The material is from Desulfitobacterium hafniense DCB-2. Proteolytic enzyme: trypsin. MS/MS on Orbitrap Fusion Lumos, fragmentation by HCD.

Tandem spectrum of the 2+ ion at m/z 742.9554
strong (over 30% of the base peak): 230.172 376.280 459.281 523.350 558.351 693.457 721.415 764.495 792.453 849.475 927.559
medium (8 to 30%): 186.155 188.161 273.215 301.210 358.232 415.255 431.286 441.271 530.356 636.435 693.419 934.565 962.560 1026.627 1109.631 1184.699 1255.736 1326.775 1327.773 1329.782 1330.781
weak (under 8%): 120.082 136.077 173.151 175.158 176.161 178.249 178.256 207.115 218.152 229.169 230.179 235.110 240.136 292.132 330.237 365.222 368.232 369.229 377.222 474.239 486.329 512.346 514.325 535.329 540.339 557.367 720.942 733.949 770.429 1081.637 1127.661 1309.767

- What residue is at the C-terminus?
  Lysine (K)

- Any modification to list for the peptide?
  Yes (a TMT 6/10/11-plex tag on the N-terminus and a TMT 6/10/11-plex tag on K10).

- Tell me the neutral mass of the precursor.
  Take the m/z, subtract 1.00728, multiply what remains by 2, and you get 1483.896 Da.

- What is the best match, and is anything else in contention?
  1. (+229.16)-AGTVYAGIFK(+229.16) (0.99)

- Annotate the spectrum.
  376.280  y1
523.350  y2
636.435  y3
693.457  y4
764.495  y5
927.559  y6
1026.627  y7
1184.699  y9
301.210  b1
358.232  b2
459.281  b3
558.351  b4
721.415  b5
792.453  b6
849.475  b7
962.560  b8
1109.631  b9
441.271  b3-H2O
540.339  b4-H2O
273.215  a1
330.237  a2
431.286  a3
530.356  a4
693.419  a5
934.565  a8
1081.637  a9
733.949  precursor-H2O^2
207.115  int. YA-CO
235.110  int. YA
292.132  int. YAG
120.082  imm(F)
136.077  imm(Y)
230.172  cleaved tag